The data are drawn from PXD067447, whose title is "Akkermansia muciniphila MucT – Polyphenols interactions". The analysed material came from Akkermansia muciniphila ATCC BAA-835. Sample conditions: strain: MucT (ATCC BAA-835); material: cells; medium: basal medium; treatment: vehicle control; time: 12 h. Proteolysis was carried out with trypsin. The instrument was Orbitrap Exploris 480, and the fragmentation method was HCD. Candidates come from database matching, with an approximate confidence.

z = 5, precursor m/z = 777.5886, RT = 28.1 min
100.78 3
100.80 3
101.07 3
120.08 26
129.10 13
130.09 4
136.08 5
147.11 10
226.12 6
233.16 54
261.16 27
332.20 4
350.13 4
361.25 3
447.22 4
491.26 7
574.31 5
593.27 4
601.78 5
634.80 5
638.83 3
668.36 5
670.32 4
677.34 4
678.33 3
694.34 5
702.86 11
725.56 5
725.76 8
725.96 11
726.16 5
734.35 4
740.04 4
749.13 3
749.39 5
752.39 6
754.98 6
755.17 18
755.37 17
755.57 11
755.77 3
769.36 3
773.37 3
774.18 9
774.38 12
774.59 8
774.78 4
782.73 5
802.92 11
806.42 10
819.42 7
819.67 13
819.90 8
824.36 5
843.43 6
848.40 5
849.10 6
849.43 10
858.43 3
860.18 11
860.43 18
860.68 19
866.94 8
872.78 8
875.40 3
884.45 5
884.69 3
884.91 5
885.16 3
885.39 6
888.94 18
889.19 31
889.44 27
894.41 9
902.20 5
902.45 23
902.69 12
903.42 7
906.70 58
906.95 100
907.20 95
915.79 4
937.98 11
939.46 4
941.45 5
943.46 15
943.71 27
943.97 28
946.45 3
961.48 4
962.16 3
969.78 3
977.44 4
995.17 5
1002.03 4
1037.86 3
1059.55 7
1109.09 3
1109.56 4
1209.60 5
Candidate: LFADYYKTHEAQAEVDKAAQTVQETNNTRAETIK (firm)
Molecular formula: C168H263N47O59; Mass error: +1.1 ppm; Intensity explained: 37%; Cleavages seen: 24 of 33; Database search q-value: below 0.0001; Source protein: Outer membrane chaperone Skp (OmpH) (Amuc_0405, B2UND1); Residues: 34-67; Residues whose order the peaks leave open: L1-F2, T25-E31, T32-I33
Fragment matches: 147.11 (y1) | 361.25 (y3) | 574.31 (y10(2+)) | 638.83 (y11(2+)) | 702.86 (y12(2+)) | 752.39 (y13(2+)) | 802.92 (y14(2+)) | 866.94 (y15(2+)) | 902.45 (y16(2+)) | 937.98 (y17(2+)) | 1002.03 (y18(2+)) | 668.36 (y18(3+)) | 1059.55 (y19(2+)) | 1109.09 (y20(2+)) | 782.73 (y21(3+)) | 806.42 (y22(3+)) | 849.10 (y23(3+)) | 872.78 (y24(3+)) | 915.79 (y25(3+)) | 961.48 (y26(3+)) | 995.17 (y27(3+)) | 1037.86 (y28(3+)) | 725.56 (y32(5+)) | 261.16 (b2) | 332.20 (b3) | 447.22 (b4) | 634.80 (b10(2+)) | 670.32 (b11(2+)) | 734.35 (b12(2+)) | 941.45 (b16(2+)) | 694.34 (b18(3+)) | 129.10 (y1-H2O) | 130.09 (y1-NH3) | 858.43 (y15-NH3(2+)) | 875.40 (b15-NH3(2+)) | 233.16 (a2) | 774.18 (p-NH3(5+)) | 350.13 (int. ADY) | 101.07 (imm. Q) | 120.08 (imm. F) | 136.08 (imm. Y) | 725.76 (y32(5+) iso1) | 725.96 (y32(5+) iso2) | 726.16 (y32(5+) iso3) | 774.38 (p-NH3(5+) iso1) | 774.59 (p-NH3(5+) iso2) | 774.78 (p-NH3(5+) iso3) | 849.43 (y23(3+) iso1)